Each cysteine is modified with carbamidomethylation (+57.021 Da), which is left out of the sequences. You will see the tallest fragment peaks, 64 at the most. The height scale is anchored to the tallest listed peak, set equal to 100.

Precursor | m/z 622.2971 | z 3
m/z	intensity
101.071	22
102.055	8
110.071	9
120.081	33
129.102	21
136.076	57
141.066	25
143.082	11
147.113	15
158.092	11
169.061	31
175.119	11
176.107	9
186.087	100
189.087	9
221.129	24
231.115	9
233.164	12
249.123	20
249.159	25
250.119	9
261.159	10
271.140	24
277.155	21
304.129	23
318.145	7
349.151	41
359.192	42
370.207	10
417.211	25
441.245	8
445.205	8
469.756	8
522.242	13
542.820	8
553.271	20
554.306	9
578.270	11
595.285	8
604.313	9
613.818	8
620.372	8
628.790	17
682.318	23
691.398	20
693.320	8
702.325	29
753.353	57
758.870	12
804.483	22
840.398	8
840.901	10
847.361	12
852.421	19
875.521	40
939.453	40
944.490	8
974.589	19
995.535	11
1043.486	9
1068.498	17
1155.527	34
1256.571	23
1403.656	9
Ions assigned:
- 102.055: Imm-E
- 110.071: Imm-H
- 120.081: Imm-F
- 129.102: y1-H2O
- 136.076: Imm-Y
- 147.113: y1
- 158.092: a2
- 169.061: b2-NH3
- 186.087: b2
- 189.087: TS internal
- 221.129: FT-CO internal
- 231.115: FT-H2O internal
- 233.164: LF-CO internal
- 249.123: FT internal
- 249.159: YL-CO internal
- 261.159: LF internal
- 277.155: YL internal
- 349.151: b3
- 359.192: y3
- 445.205: b4-NH3
- 553.271: y5
- 578.270: y11^2
- 628.790: y12^2
- 682.318: y6
- 693.320: b6-NH3
- 702.325: y13^2
- 753.353: y7
- 758.870: y14^2
- 840.398: y15^2
- 840.901: y15^2 13C
- 852.421: y8
- 939.453: y9
- 1068.498: y10
- 1155.527: y11
- 1256.571: y12
- 1403.656: y13
ID: ANYLFTSESVAEGHPDK - 0.99
Elemental formula: C82H121N21O29
Calculated mass: 1863.8639 Da
Precursor error: +3.0 ppm
Likely interfering peptide: AAQVALATATLSK (2+, m/z 622.87): b2 143.082, b3 271.140, b4 370.207, b5 441.245, y7 691.398, y8 804.483, y9 875.521, y10 974.589

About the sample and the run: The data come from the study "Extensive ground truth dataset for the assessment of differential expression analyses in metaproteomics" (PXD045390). Protease for the digest: trypsin. Instrument = Orbitrap Exploris 480; fragmentation = HCD.